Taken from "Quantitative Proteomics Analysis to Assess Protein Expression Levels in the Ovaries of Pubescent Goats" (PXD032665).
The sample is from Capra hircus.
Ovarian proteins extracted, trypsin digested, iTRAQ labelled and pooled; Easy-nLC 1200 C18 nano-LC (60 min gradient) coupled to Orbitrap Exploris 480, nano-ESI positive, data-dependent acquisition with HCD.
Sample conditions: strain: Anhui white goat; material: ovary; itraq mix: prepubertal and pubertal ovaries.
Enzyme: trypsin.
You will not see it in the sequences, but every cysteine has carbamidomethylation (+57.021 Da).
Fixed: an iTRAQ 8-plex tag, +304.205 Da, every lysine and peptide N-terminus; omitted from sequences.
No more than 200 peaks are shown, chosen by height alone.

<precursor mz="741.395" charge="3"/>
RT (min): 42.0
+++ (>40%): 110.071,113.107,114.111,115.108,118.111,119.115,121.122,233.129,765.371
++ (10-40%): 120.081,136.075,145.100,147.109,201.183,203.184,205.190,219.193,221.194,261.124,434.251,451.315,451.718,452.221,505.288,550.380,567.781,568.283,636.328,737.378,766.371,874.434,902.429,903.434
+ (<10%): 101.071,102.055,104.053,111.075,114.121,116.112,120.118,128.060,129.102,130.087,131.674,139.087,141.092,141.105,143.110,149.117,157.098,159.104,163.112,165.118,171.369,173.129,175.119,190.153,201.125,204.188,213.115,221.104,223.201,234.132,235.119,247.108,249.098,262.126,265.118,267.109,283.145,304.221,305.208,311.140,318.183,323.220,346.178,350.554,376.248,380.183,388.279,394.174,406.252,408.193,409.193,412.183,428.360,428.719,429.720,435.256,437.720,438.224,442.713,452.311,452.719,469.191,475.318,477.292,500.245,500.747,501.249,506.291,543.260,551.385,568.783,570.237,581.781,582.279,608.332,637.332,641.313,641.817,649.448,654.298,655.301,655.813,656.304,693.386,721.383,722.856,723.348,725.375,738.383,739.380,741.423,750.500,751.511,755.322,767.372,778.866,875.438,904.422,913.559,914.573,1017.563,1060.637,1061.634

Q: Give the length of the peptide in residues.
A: Residue count: 13.

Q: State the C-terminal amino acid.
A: Lysine, symbol K.

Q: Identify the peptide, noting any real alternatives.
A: EAMEHPYFYTVVK
Chance of being right: 0.99

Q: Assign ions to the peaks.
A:
451.315: y1
550.380: y2
649.448: y3
750.500: y4
913.559: y5
1060.637: y6
434.251: b1
505.288: b2
636.328: b3
765.371: b4
902.429: b5
451.718: b5++
500.245: b6++
581.781: b7++
655.301: b8++
442.713: b5-H2O++
406.252: a1
477.292: a2
608.332: a3
737.378: a4
874.434: a5
233.129: int PY-CO
235.119: int HP
247.108: int YT-H2O
249.098: int EH-H2O
261.124: int PY
265.118: int YT
267.109: int EH
394.174: int FYT-H2O
412.183: int FYT
102.055: immonium E
104.053: immonium M
110.071: immonium H
136.075: immonium Y
305.208: whole tag
113.107: reporter
114.111: reporter
114.121: reporter
115.108: reporter
116.112: reporter
118.111: reporter
119.115: reporter
120.118: reporter
121.122: reporter
111.075: immonium H M+1
234.132: int PY-CO M+1
262.126: int PY M+1
435.256: b1 M+1
452.221: b5++ M+1
452.719: b5++ M+2
500.747: b6++ M+1
501.249: b6++ M+2
506.291: b2 M+1
551.385: y2 M+1
582.279: b7++ M+1
637.332: b3 M+1
738.383: a4 M+1
739.380: a4 M+2
766.371: b4 M+1
767.372: b4 M+2
875.438: a5 M+1
903.434: b5 M+1
1061.634: y6 M+1